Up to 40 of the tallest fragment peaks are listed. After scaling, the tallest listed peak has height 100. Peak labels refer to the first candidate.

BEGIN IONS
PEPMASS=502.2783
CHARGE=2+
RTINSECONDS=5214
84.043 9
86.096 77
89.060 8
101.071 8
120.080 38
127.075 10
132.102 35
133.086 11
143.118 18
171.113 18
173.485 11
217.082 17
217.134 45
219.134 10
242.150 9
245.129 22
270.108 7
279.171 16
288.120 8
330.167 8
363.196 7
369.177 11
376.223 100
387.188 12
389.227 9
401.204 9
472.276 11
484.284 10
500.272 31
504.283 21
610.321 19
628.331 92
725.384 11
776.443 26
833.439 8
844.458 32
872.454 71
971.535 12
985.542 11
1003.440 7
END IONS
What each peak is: [(84.043, "imm. E-H2O"), (86.096, "imm. L/I"), (101.071, "imm. Q"), (120.080, "imm. F"), (132.102, "y1"), (143.118, "a2"), (171.113, "b2"), (217.082, "SE internal"), (217.134, "PF-CO internal"), (242.150, "IQ internal"), (245.129, "PF internal"), (270.108, "ASE-H2O internal"), (279.171, "y2"), (288.120, "ASE internal"), (330.167, "SEI internal"), (369.177, "b4-H2O"), (376.223, "y3"), (387.188, "b4"), (401.204, "ASEI internal"), (472.276, "a5"), (500.272, "b5"), (504.283, "y4"), (610.321, "b6-H2O"), (628.331, "b6"), (725.384, "b7"), (833.439, "y7"), (844.458, "a8"), (872.454, "b8")]
Putative IDs: {"VASEIQPFL": "firm"}
Mods: none; Elemental formula: C47H74N10O14; Calculated monoisotopic mass: 1002.5386 Da; Matched intensity: 85%; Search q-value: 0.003; Source protein: Desmoplakin (DSP, P15924); Position in protein: 2004-2012

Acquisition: The sample under study is from Homo sapiens. The sample: run type: fraction series; strain: SK-N-MC expressing HLA-A*02:01; material: cells; health: Ewing sarcoma; treatment: untreated; extract: HLA class I peptides (bb7.2 immunoprecipitation); fraction: 6. Enzyme: none (no digestion step). Acquisition instrument: Orbitrap Fusion.